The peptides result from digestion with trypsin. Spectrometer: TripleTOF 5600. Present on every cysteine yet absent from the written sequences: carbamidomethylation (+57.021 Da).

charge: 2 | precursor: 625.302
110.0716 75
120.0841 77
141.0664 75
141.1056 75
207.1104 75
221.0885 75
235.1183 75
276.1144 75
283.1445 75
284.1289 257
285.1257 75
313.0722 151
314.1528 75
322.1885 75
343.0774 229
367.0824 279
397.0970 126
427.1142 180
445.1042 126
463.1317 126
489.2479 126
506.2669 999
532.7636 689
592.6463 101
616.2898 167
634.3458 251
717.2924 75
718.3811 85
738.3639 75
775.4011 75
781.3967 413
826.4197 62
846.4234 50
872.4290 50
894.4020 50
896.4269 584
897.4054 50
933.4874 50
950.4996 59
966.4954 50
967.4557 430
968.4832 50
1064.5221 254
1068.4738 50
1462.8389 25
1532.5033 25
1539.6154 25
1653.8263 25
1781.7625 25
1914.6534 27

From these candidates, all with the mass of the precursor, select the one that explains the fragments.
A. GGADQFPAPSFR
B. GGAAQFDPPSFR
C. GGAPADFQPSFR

Answer: C

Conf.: very strong
Fragment assignments: b4 = 283.1445, y2 = 322.1885, y4-17 = 489.2479, y4 = 506.2669, y9^2 = 532.7636, precursor-18^2 = 616.2898, y6 = 781.3967, y7 = 896.4269, y8 = 967.4557, y9 = 1064.5221